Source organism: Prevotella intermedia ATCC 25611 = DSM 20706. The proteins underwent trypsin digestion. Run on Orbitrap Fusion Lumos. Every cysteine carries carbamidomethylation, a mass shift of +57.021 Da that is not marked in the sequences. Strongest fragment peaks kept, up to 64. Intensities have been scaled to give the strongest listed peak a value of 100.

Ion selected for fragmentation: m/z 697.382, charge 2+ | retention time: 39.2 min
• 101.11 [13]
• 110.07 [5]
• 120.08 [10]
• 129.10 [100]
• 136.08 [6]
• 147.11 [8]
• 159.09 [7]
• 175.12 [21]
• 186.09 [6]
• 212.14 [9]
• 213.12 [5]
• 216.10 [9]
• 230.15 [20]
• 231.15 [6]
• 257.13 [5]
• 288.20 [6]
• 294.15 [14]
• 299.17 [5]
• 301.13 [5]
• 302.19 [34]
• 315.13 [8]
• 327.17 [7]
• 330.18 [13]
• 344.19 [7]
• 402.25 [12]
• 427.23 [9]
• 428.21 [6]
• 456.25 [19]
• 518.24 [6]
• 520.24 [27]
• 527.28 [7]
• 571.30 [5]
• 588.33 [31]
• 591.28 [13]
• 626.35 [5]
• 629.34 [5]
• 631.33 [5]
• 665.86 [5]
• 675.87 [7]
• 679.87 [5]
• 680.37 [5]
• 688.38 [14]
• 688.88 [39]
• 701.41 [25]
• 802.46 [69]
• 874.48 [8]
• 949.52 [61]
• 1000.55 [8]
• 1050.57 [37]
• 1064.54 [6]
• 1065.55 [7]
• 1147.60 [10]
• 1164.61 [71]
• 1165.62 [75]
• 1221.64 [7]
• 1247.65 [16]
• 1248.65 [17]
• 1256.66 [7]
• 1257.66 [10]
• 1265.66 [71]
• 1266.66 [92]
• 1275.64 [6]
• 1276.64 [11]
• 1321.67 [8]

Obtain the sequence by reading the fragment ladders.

Precursor: m/z 697.382; charge: 2+; neutral mass: 1392.749 Da.

y series, C-terminal end first, starting from the mass of water plus a proton (19.018):
y1 175.12: +156.10 = R
y2 288.20: +113.08 = L/I
y3 402.25: +114.05 = N
y4 588.33: +186.08 = W
y5 701.41: +113.08 = L/I
y6 802.46: +101.05 = T
y7 949.52: +147.06 = F
y8 1050.57: +101.05 = T
y9 1164.61: +114.04 = N
y10 1265.66: +101.05 = T
From the last y ion to the intact peptide (MH+): 128.10 = K

b series from the N-terminal end, starting value H+ (1.007):
b2 230.15: +229.14 = a gap (could be K + T, in either order)
b3 344.19: +114.04 = N

KTNTFTLWNLR is the matched peptide, and its calculated mass is 1392.751 Da. The ladders do not distinguish L from I.

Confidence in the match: confident
Matched peaks: {"101.11": "a1", "120.08": "imm F", "159.09": "imm W", "175.12": "y1", "212.14": "b2-H2O", "213.12": "b2-NH3", "216.10": "int TN", "230.15": "b2", "288.20": "y2", "301.13": "int WN", "327.17": "b3-NH3", "344.19": "b3", "402.25": "y3", "427.23": "b4-H2O", "428.21": "b4-NH3", "571.30": "y4-NH3", "588.33": "y4", "688.38": "prec-H2O++", "701.41": "y5", "802.46": "y6", "949.52": "y7", "1050.57": "y8", "1164.61": "y9", "1165.62": "y9 13C", "1247.65": "y10-H2O", "1248.65": "y10-H2O 13C", "1265.66": "y10", "1266.66": "y10 13C"}